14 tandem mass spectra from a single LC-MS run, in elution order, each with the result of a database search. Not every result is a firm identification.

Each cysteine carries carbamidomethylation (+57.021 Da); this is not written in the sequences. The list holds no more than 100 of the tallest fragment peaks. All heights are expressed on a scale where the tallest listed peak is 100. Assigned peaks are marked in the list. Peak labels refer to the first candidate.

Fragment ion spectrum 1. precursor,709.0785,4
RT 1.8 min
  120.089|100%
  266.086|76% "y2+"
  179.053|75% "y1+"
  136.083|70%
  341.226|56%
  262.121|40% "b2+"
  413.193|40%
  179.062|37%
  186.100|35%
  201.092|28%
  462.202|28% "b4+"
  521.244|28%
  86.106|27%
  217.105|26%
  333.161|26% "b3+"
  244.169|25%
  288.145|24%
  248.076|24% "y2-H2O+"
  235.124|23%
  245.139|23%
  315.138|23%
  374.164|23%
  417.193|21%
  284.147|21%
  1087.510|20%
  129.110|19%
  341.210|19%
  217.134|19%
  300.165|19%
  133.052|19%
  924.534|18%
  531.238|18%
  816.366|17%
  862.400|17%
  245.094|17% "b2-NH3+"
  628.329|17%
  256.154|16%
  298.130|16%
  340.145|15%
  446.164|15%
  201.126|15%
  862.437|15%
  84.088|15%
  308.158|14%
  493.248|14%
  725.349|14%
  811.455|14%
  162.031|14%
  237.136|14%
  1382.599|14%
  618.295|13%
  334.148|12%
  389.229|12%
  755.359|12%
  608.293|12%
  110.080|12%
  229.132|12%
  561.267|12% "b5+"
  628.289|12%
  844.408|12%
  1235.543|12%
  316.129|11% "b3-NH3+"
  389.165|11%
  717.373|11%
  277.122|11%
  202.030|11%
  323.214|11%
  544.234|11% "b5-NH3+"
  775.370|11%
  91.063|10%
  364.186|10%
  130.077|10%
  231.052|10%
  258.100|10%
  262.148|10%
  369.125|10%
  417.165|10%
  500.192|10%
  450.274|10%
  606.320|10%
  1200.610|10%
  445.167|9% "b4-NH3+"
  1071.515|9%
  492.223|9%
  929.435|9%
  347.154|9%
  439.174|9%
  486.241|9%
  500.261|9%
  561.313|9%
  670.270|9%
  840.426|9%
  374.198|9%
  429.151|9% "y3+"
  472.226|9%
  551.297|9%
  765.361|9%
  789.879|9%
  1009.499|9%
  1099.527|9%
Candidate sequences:
* FNAEVFPWESKPHPFEFITTYSC | 0.60

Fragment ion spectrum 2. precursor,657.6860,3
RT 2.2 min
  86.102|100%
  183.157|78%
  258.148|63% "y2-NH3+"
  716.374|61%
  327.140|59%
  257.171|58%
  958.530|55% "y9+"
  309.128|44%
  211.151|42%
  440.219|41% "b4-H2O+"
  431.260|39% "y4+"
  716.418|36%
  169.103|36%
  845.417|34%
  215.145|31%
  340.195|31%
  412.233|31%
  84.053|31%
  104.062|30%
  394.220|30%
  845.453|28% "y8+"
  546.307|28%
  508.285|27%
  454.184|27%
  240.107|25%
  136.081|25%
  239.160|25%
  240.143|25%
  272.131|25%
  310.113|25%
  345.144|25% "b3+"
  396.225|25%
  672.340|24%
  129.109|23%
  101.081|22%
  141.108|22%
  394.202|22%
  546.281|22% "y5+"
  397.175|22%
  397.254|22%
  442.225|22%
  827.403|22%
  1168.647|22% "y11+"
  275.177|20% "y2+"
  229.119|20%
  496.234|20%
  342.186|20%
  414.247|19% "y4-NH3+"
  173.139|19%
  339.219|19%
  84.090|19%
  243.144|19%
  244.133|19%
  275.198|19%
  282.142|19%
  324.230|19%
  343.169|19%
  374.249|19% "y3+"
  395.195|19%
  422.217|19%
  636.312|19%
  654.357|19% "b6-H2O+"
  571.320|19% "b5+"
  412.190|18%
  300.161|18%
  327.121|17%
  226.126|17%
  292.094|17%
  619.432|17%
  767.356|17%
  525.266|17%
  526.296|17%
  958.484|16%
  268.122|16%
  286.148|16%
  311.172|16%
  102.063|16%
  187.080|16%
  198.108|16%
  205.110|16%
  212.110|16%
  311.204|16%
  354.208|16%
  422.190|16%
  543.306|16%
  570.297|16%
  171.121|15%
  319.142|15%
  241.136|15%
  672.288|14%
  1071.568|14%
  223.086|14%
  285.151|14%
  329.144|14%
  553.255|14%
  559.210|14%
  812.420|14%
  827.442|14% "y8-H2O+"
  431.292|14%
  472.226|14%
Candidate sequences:
* EQSIITMPLLEGLDGVQK | 0.90

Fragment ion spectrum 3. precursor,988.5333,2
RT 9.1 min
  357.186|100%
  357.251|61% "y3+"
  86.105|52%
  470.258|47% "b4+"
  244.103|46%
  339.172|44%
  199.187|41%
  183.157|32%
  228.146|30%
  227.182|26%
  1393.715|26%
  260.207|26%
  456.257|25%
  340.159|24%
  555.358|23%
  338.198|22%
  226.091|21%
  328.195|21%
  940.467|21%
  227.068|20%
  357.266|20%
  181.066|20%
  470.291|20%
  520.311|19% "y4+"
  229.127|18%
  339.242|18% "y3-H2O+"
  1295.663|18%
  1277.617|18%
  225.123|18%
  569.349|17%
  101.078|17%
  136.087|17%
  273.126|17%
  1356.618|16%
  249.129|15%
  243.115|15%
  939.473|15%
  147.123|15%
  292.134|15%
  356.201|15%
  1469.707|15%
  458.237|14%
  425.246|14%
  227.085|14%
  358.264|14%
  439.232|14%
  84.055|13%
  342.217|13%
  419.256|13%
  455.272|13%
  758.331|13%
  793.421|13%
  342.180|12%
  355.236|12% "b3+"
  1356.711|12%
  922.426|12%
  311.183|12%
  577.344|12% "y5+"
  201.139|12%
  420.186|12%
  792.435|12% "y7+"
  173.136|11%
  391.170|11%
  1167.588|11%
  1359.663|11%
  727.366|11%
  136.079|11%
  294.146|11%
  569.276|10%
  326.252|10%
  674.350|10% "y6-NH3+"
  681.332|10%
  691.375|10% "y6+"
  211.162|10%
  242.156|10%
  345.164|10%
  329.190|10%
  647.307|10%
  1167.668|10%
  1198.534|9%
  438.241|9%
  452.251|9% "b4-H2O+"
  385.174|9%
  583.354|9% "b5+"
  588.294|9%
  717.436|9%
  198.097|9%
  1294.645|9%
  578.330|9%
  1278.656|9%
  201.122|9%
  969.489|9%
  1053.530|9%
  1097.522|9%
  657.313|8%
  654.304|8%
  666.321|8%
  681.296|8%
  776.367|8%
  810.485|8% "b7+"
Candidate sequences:
* IIQDLVQNIFTNGYPLK | 0.90

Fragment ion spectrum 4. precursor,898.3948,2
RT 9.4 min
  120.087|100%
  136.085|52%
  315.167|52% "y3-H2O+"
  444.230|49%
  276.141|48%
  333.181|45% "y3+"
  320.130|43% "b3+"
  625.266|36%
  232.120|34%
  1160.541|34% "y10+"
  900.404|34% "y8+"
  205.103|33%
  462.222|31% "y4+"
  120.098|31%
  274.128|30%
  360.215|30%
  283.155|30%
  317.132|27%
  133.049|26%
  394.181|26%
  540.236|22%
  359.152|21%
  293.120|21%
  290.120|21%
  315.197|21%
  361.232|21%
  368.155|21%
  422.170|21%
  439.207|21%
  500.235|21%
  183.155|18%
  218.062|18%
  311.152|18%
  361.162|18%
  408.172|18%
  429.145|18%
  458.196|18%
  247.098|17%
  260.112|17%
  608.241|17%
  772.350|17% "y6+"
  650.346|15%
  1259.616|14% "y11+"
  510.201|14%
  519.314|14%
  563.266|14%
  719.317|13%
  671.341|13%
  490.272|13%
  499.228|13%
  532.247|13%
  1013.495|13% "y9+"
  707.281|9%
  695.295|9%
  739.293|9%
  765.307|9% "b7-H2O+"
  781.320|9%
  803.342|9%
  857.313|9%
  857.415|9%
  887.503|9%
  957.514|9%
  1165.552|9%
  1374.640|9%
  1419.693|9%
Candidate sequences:
* DGFGCVFLGAFYEEGK | 0.99

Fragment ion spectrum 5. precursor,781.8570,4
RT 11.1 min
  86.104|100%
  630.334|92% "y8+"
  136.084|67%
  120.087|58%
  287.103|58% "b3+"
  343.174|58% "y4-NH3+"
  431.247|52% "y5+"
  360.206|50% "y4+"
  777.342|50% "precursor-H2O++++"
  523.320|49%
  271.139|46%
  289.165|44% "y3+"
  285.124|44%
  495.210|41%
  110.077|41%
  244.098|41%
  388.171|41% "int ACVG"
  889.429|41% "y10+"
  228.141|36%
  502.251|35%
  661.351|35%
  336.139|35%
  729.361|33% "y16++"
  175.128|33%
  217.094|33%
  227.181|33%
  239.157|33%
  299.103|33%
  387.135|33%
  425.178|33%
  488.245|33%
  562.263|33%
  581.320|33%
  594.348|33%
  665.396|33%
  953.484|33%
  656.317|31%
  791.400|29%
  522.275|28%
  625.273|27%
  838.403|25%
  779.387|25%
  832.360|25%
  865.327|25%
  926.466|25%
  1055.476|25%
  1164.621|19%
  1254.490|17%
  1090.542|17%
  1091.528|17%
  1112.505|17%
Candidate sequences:
* DNGYIDGEFVLVESEHAAMSACVGAAAAGGR | 0.60

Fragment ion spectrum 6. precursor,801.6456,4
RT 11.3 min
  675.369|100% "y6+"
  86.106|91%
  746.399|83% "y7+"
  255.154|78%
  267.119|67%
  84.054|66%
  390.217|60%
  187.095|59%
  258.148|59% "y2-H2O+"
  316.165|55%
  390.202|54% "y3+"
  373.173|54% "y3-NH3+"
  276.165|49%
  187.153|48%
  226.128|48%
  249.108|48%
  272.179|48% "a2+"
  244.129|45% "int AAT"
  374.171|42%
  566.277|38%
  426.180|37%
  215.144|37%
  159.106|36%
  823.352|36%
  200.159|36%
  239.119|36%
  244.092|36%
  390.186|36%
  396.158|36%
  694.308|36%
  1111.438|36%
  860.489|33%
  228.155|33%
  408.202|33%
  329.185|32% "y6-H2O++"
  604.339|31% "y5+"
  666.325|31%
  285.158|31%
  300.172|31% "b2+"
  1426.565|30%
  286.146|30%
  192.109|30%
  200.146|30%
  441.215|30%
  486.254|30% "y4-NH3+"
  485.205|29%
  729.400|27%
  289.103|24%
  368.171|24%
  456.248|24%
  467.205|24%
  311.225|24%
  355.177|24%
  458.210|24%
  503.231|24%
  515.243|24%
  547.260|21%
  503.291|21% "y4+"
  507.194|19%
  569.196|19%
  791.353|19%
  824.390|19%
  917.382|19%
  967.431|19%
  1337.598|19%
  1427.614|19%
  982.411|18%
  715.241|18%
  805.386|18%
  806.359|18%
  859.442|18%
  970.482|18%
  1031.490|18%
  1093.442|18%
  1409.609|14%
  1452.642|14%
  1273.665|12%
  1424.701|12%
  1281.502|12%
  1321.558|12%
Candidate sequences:
* WLSDLCEEQGIEHEIIYTQIAATINEK | 0.55

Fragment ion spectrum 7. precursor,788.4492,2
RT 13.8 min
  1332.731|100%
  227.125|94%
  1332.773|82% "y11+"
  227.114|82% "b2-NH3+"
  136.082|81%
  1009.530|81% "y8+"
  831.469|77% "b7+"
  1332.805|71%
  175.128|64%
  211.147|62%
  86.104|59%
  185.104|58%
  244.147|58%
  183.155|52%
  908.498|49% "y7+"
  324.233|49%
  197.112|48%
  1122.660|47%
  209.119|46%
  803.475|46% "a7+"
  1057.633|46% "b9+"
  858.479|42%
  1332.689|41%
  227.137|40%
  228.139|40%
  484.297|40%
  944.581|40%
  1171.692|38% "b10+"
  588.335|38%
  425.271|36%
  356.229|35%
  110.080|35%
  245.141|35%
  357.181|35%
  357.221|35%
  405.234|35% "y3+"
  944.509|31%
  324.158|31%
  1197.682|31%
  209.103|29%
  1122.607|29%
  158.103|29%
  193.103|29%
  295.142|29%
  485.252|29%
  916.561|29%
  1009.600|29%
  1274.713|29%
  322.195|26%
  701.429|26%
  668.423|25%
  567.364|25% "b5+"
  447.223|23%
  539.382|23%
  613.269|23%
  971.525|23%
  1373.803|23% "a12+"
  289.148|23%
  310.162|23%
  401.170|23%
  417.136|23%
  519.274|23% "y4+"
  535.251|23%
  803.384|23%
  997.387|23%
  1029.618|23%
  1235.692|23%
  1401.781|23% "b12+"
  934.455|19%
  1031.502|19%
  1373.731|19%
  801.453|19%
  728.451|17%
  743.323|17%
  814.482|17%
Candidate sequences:
* SRPLLTYILNMVR | 0.99

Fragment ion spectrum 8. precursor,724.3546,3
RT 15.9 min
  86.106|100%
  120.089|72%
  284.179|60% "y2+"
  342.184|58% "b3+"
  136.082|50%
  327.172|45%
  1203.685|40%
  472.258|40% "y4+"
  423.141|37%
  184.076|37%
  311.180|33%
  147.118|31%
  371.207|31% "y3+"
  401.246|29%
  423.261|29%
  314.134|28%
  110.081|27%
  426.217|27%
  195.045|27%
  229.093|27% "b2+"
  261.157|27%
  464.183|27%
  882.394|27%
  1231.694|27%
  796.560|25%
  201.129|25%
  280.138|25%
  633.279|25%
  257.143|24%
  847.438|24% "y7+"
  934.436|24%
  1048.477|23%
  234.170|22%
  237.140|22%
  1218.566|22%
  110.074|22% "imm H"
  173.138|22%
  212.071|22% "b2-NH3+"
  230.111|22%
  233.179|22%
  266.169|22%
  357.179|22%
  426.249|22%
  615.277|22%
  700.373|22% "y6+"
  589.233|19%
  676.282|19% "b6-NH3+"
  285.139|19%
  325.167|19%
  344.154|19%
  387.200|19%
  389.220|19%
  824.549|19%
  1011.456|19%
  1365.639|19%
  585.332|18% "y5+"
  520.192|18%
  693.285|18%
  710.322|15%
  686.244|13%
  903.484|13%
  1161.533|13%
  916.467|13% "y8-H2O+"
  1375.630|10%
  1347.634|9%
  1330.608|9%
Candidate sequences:
* NNLYGMIFGLNSFDITSHK | 0.90

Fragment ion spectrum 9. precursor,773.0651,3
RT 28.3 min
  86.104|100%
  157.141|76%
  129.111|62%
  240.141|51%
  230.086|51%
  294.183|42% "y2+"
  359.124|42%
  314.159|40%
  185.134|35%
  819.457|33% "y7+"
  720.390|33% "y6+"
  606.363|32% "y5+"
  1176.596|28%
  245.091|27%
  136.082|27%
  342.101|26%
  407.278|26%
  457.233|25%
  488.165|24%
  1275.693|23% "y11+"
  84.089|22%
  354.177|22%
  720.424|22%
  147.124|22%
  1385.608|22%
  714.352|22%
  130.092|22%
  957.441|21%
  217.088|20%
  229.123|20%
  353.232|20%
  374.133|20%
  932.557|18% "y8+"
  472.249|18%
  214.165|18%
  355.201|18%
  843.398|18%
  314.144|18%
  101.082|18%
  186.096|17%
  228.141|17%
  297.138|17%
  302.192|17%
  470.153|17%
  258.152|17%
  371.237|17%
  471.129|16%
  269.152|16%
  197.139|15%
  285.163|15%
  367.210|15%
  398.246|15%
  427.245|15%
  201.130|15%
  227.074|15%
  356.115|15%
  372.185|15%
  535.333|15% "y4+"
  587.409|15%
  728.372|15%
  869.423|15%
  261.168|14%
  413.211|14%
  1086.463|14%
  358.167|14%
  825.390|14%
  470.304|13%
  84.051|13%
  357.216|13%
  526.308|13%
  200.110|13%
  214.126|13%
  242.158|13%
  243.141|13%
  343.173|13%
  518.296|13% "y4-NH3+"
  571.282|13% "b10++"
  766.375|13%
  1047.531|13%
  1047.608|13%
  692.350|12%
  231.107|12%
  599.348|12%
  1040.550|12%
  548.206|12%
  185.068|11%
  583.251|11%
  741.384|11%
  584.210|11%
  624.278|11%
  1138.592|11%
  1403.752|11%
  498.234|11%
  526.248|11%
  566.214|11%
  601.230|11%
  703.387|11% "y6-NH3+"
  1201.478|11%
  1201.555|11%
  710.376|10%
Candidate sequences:
* ALNDEELEKVEDLVNAQIFK | 0.50
* ALNDEELEQVEDLVNAQIFK | 0.15
More than one peptide fits the precursor and some of the fragments.

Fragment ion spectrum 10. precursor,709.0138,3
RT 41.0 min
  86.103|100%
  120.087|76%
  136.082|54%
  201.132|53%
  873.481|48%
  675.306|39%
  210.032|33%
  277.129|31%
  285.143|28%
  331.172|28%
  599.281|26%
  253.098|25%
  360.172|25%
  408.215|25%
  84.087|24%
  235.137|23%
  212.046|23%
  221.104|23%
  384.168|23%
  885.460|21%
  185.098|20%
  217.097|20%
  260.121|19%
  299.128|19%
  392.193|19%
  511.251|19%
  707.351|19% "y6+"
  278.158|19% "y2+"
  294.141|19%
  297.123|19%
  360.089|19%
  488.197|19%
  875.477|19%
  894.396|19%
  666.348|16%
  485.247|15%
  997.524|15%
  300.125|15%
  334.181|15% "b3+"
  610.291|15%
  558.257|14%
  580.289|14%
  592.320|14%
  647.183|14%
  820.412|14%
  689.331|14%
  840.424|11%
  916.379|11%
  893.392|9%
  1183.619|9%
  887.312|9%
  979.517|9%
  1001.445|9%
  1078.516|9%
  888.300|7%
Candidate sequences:
* YIGYVGAGTFEFLLDSNMK | 0.90

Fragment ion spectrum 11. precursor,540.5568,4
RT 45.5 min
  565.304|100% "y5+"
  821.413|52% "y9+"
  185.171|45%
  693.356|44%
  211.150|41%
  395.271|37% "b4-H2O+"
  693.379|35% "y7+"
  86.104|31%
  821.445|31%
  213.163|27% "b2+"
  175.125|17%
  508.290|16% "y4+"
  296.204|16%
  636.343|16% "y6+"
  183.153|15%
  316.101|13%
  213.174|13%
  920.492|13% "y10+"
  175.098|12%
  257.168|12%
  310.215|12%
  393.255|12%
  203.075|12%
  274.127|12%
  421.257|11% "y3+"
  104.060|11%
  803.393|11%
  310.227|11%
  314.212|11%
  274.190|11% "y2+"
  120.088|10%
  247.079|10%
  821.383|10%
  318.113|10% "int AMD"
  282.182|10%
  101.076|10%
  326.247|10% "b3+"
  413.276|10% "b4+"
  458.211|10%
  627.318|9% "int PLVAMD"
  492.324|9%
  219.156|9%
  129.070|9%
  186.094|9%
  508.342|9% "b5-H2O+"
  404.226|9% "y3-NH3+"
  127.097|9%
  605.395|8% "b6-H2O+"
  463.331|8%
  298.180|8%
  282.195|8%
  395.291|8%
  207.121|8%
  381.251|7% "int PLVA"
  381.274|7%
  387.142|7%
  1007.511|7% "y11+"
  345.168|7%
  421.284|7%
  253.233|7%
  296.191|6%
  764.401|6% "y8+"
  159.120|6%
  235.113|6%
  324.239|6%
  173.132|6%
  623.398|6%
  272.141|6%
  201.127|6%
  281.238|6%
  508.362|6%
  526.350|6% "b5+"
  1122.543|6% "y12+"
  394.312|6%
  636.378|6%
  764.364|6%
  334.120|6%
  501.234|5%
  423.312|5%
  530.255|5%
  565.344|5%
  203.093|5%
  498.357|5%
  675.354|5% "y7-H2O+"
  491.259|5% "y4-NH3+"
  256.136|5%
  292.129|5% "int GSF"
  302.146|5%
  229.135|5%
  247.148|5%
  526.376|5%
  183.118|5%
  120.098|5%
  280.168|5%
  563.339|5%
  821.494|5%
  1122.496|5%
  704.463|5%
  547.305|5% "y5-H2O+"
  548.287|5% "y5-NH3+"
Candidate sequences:
* LVLSLPLVAMDSVGAGAGSFVR | 0.99

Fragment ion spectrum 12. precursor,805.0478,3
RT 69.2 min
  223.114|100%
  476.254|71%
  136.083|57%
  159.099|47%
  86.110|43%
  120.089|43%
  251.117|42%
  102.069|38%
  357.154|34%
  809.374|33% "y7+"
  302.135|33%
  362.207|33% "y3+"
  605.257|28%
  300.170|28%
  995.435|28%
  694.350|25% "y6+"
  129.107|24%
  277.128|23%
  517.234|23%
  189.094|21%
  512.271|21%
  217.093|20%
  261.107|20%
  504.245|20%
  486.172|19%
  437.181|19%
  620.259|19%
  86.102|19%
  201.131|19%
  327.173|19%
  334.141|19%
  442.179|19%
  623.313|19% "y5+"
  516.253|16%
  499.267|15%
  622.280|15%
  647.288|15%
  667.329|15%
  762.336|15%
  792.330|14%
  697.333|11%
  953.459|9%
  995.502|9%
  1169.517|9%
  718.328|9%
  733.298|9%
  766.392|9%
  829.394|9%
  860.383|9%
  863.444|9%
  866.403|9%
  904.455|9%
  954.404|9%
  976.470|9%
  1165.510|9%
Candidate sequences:
* SYISTYGLEFSGLWDAFNSQK | 0.90

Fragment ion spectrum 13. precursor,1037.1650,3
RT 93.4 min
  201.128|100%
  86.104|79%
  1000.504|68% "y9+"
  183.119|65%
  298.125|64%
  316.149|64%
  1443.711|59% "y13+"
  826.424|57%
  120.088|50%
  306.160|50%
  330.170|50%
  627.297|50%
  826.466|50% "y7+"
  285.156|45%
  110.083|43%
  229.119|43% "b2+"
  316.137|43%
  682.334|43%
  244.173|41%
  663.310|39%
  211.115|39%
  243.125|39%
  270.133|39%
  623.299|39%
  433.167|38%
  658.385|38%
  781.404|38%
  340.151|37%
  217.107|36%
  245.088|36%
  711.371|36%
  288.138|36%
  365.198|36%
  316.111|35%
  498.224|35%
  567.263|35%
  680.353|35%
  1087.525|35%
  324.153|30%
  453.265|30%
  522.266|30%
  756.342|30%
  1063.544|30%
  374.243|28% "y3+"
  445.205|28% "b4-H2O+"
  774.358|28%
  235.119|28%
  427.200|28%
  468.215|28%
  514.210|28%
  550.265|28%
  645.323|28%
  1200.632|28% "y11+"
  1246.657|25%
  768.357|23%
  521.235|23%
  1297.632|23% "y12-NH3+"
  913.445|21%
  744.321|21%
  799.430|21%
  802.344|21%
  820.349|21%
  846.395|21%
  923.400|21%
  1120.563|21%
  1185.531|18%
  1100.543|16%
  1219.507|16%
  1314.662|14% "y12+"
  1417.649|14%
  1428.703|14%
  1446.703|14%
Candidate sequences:
* EVFSLDEAIEWFSLENLSSSPAHFNLK | 0.90

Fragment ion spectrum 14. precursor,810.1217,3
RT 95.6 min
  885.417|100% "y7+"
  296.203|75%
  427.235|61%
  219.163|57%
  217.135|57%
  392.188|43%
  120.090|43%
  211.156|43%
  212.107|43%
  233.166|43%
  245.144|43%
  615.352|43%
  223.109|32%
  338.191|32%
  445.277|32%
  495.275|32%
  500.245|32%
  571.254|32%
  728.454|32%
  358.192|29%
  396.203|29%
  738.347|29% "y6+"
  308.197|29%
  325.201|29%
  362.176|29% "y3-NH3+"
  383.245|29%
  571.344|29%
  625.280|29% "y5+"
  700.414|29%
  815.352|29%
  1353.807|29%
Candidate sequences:
* VLPIFSIGIPFFIVFLMDGFR | 0.30
* VLPLFSIGIPFFIVFLMDGFR | 0.30
Leucine and isoleucine cannot be told apart here.

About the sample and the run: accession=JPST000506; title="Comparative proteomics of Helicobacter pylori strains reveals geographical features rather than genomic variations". Protease: trypsin.